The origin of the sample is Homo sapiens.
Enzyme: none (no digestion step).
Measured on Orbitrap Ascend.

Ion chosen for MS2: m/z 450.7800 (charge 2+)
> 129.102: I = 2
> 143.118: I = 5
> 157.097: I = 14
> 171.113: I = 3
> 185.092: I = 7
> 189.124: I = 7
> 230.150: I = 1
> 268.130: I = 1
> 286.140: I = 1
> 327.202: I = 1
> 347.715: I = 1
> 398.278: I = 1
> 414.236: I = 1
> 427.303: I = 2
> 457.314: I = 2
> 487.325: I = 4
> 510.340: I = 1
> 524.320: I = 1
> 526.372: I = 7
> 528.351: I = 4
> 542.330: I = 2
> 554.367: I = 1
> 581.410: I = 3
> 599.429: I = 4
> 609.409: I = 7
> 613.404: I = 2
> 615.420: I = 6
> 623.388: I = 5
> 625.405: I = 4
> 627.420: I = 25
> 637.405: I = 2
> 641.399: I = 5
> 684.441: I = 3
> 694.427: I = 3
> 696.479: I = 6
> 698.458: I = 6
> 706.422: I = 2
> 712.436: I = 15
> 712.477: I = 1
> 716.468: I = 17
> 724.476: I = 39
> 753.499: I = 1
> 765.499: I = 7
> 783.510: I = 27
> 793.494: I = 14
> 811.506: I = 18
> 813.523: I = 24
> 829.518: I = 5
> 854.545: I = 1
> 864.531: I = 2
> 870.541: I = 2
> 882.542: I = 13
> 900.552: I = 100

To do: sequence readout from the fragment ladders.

Precursor record: m/z 450.7800 | charge 2+ | neutral mass 899.545 Da.

Series: y; read from: C-terminus; start: water plus a proton (19.018):
y2 189.124: +170.106 = a gap, perhaps A + V, or G + L/I
y ion 487.325: +298.201 = a stretch of undetermined residues
y ion 615.420: +128.095 = K
y ion 716.468: +101.048 = T
y ion 813.523: +97.055 = P
Difference between MH+ and the last y ion: 87.03 = S

Reading from the N-terminal end, the b series starts at a proton (1.007):
b2 185.092: +184.085 = a gap, perhaps P + S
b3 286.140: +101.048 = T
b4 414.236: +128.096 = K
b5 542.330: +128.094 = K
b6 641.399: +99.069 = V
b7 712.436: +71.037 = A
b8 811.506: +99.070 = V
From: last b ion; to: whole peptide (MH+ - H2O); difference: 71.04 = A

SPTKKVAVA matches; calculated mass 899.544 Da.

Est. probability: 0.99
Peaks accounted for: a2 at 157.097 | y2-18 at 171.113 | b2 at 185.092 | y2 at 189.124 | b3-18 at 268.130 | b3 at 286.140 | internal PTK at 327.202 | b7-18(2+) at 347.715 | internal KVAV at 398.278 | b4 at 414.236 | internal KKVA at 427.303 | internal TKKV at 457.314 | y5 at 487.325 | b5-18 at 524.320 | b5 at 542.330 | internal PTKKV at 554.367 | a6 at 613.404 | y6 at 615.420 | b6-18 at 623.388 | internal PTKKVA at 625.405 | b6 at 641.399 | a7 at 684.441 | b7-18 at 694.427 | y7-18 at 698.458 | b7 at 712.436 | y7 at 716.468 | a8 at 783.510 | b8-18 at 793.494 | b8 at 811.506 | y8 at 813.523 | prec at 900.552